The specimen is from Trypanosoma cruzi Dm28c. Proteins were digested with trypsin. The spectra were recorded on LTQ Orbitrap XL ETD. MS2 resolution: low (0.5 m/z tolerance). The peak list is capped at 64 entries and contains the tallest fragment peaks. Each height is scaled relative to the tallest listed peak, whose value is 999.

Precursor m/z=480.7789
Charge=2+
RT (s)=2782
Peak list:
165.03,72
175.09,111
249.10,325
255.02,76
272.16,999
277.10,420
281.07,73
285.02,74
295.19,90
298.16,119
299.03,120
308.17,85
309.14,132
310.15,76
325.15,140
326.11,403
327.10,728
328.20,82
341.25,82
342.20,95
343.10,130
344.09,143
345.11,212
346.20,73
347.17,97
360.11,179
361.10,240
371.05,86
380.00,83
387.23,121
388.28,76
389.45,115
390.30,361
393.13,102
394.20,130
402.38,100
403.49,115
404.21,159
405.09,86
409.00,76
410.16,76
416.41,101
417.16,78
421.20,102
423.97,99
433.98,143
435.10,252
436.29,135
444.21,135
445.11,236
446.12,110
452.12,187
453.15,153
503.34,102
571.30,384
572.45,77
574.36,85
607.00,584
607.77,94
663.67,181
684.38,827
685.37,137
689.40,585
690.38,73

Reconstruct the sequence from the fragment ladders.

The precursor at m/z 480.7789 with charge 2+ has a neutral mass of 959.543 Da.

Here is the y series, read from the C-terminus and starting from water plus a proton (19.018):
y1 175.09: +156.07 = R
y2 272.16: +97.07 = P
y3 387.23: +115.07 = D
y5 571.30: +184.07 = a mass that would fit A + L/I, or P + S
y6 684.38: +113.08 = L/I
End of the y ladder to MH+: 276.17 = a mass that would fit E + F, or E + M(+15.99), or L/I + Y

The b ladder begins at 1.007 (a proton) and is read from the N-terminus:
b2 277.10: +276.09 = a mass that would fit E + F, or E + M(+15.99), or L/I + Y
b3 390.30: +113.20 = L/I
b4 503.34: +113.04 = L/I
b5 574.36: +71.02 = A
b6 689.40: +115.04 = D
From the final b ion to the whole peptide (MH+ minus water): 253.14 = a mass that would fit P + R

These steps get as far as [gap 276.09]LLADPR, leaving the gaps open. Any L could be I.

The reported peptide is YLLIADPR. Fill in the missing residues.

276.09 = YL (calculated 276.147)
Total: 959.544 Da calculated, 959.543 Da from the precursor.

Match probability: 99%
Interpreted peaks: y1 175.09, a2 249.10, y2 272.16, b2 277.10, y3 387.23, b3 390.30, b4 503.34, y5 571.30, y5 isotope 572.45, b5 574.36, y6 684.38, y6 isotope 685.37, b6 689.40, b6 isotope 690.38